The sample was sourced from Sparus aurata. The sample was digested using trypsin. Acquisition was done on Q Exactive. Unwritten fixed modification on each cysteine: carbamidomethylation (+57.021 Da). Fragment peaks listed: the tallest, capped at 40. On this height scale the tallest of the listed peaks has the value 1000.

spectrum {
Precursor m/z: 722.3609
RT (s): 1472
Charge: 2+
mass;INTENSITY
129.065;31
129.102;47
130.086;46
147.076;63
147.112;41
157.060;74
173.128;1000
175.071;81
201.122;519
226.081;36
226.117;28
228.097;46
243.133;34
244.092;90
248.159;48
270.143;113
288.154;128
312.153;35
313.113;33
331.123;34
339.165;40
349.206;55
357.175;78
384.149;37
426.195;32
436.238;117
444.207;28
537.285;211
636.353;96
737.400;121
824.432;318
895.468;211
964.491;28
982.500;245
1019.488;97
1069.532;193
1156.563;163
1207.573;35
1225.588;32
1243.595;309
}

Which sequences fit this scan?
SLSSSSASTVTSTTK, near certain

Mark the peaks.
y1	147.112
y2	248.159
y3	349.206
y4	436.238
y5	537.285
y6	636.353
y7	737.400
y8	824.432
y9	895.468
y10	982.500
y11	1069.532
y12	1156.563
y13	1243.595
b2	201.122
b3	288.154
y1-H2O	129.102
y1-NH3	130.086
y10-H2O	964.491
y13-H2O	1225.588
b3-H2O	270.143
b4-H2O	357.175
b5-H2O	444.207
a2	173.128
SS-CO internal	147.076
SS-H2O internal	157.060
SS internal	175.071

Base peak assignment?
The ion a2 accounts for m/z 173.128: the first 2 residues (SL), charge 1+, minus CO.